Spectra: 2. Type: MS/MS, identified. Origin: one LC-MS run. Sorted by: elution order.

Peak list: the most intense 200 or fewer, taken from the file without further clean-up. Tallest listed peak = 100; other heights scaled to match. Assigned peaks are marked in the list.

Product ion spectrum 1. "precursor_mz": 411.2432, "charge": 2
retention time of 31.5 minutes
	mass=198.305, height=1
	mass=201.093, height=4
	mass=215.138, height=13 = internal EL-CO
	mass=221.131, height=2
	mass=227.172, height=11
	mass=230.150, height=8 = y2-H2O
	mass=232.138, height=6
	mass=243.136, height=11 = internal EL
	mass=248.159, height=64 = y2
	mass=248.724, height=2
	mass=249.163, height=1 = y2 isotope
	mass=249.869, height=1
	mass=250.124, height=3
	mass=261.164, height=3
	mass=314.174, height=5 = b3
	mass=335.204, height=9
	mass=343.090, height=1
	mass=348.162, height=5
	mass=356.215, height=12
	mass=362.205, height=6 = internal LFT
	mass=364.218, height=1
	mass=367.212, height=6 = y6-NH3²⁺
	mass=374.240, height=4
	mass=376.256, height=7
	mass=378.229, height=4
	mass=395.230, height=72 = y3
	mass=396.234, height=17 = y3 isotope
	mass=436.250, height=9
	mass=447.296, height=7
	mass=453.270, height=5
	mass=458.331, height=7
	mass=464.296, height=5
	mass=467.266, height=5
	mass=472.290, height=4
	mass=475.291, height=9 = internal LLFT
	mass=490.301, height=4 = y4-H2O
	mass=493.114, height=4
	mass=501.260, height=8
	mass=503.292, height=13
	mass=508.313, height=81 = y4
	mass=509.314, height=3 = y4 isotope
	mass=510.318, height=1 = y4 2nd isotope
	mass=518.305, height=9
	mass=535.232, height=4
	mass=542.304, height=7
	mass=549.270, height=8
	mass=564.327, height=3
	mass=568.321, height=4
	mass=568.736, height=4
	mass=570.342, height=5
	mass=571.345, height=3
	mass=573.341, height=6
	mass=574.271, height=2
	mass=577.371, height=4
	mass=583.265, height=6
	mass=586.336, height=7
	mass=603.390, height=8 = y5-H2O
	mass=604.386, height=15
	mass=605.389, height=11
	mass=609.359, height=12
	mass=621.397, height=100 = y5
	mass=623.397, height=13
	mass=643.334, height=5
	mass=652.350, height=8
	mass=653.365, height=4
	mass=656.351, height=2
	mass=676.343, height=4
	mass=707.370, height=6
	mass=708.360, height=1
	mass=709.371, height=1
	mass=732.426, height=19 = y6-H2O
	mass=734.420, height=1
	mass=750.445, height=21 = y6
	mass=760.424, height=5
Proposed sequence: AELLFTK, 0.98
Modified residues: none | Calculated monoisotopic mass: 820.4695 Da | Mass error: +2.9 ppm | Share of listed intensity explained: 60% | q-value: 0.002

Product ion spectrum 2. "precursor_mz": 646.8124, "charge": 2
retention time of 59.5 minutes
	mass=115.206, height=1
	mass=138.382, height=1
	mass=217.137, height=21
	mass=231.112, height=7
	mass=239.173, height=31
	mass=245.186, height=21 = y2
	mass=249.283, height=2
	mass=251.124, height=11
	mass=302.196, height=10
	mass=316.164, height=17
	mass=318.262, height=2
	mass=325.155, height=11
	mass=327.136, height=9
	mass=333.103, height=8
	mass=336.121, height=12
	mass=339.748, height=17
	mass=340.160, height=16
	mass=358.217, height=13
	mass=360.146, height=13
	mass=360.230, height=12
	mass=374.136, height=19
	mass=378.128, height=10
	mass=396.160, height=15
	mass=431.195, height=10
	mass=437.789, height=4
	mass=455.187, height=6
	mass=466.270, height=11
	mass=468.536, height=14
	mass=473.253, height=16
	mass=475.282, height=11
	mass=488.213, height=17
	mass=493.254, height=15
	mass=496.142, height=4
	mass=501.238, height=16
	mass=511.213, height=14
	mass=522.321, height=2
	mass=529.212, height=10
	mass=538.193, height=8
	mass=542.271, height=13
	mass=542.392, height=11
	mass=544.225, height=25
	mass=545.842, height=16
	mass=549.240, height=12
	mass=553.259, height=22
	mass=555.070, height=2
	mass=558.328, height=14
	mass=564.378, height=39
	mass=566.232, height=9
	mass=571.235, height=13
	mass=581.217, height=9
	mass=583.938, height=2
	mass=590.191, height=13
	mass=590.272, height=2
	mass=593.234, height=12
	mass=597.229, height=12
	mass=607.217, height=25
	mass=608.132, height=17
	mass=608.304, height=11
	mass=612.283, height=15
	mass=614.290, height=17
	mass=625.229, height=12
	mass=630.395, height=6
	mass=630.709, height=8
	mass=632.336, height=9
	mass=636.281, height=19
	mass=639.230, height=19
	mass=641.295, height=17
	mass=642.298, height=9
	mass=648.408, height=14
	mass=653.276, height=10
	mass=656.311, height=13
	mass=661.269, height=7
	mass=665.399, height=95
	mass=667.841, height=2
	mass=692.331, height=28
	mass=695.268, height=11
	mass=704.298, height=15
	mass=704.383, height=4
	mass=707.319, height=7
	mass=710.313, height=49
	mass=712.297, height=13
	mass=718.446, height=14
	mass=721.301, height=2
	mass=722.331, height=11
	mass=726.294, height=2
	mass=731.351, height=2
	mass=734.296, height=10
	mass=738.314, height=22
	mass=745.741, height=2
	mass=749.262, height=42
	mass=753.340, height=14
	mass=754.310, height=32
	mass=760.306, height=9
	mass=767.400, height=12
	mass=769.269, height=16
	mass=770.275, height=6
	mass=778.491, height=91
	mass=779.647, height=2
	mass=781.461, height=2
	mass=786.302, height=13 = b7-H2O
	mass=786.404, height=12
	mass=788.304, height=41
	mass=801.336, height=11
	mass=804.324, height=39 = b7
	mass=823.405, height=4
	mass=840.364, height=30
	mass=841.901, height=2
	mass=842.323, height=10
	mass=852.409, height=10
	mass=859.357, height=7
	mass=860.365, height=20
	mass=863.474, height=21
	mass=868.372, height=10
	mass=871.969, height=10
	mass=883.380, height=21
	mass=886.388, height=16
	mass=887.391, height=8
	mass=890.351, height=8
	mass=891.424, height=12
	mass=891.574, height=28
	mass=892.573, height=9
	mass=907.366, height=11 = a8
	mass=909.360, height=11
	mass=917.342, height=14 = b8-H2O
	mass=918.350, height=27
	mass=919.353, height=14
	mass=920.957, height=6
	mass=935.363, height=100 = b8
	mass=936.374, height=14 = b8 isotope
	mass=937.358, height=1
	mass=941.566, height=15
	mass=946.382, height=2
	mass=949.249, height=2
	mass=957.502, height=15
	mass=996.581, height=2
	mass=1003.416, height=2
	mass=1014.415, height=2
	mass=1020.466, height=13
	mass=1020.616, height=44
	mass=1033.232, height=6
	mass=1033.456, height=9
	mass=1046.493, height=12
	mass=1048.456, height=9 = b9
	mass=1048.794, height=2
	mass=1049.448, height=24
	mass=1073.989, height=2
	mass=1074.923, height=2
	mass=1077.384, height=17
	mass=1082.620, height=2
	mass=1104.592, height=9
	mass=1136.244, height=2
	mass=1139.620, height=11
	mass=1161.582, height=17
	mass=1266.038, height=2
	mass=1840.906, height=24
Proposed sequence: FYSYGDAMLIL, 0.90
Modified residues: none | Calculated monoisotopic mass: 1291.6159 Da | Mass error: -4.3 ppm | Share of listed intensity explained: 10% | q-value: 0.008 | Organism: Flavobacterium johnsoniae

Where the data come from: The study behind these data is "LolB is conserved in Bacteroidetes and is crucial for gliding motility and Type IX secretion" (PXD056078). The sample was sourced from Flavobacterium johnsoniae. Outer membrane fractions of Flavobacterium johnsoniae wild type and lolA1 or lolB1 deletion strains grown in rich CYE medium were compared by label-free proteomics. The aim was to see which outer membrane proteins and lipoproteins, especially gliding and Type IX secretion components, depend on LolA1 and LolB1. Digestion was done with trypsin. Measured on timsTOF Pro.